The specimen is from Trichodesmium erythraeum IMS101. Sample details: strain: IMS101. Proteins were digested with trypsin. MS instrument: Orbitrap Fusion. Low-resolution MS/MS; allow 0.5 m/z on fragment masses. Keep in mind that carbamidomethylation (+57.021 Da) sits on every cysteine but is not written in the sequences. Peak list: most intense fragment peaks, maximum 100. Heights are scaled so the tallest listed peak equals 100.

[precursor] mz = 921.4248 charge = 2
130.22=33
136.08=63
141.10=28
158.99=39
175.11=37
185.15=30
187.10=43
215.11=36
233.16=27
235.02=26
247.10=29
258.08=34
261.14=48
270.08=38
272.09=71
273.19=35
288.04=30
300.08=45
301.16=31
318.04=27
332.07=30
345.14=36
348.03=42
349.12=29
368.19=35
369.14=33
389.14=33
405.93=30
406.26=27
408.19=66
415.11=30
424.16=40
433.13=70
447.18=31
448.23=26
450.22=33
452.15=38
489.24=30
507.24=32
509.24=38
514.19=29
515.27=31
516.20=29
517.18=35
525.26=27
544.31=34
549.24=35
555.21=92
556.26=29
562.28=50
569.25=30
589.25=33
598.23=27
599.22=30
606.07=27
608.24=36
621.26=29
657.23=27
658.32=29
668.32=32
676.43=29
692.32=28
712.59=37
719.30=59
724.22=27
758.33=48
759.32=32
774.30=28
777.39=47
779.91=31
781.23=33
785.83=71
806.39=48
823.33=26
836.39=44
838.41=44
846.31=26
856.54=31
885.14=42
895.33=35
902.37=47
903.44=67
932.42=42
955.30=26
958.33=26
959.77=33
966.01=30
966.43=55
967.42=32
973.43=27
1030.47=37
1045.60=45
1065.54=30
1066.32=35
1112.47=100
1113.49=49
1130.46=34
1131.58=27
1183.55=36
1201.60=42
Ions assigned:
mz,ion
555.21,y5
433.13,b4-H2O
408.19,y4
136.08,immonium Y
902.37,y8
187.10,b2
158.99,a2
1030.47,y10
668.32,y6
332.07,b3-H2O
556.26,y5 isotope
598.23,b5
973.43,y9
Peptide call: EGYTFDVGASM(+15.99)IFGFGK
Certainty: near certain, 98%
Modifications: oxidation on M11 | Chemical formula: C85H120N18O26S | Mass error: +0.5 ppm | Matched intensity: 16% | Cleavages seen: 8 of 16 | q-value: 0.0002 | From protein: prolycopene isomerase (Tery_2192, Q113A2)